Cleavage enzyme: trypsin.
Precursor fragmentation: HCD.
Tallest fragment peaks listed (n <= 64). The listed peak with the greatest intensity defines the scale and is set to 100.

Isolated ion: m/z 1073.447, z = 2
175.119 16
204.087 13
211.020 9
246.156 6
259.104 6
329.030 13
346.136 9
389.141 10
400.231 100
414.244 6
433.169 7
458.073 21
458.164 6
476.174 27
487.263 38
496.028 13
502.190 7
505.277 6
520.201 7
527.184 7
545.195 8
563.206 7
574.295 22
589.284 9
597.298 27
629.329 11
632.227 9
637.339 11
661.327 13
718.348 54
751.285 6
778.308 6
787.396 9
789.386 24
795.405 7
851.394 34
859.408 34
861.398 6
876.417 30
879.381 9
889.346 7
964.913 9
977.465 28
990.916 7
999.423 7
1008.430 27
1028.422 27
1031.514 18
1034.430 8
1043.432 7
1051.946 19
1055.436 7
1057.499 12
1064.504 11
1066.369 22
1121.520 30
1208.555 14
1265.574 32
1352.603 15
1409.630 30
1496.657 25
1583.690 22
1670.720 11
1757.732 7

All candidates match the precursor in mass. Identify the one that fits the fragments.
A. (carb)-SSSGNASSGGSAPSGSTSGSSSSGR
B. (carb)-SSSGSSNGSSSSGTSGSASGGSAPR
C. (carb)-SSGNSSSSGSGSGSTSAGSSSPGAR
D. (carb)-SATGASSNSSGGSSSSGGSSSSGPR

Best fit: C

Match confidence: secure
Labelled peaks: 400.231 [y4], 718.348 [y8], 487.263 [y5], 1265.574 [y15], 1121.520 [y13], 876.417 [y10], 1409.630 [y17], 977.465 [y11], 476.174 [b5], 1008.430 [y24 2+], 1496.657 [y18], 789.386 [y9], 1583.690 [y19], 574.295 [y6], 175.119 [y1], 1352.603 [y16], 1208.555 [y14], 661.327 [y7], 1670.720 [y20], 1064.504 [y12], 389.141 [b4], 964.913 [y23 2+], 346.136 [internal SGNS], 632.227 [b7-H2O], 879.381 [y21 2+], 545.195 [b6-H2O], 999.423 [y24-H2O 2+], 563.206 [b6], 246.156 [y2], 259.104 [internal SGN], 458.164 [b5-H2O]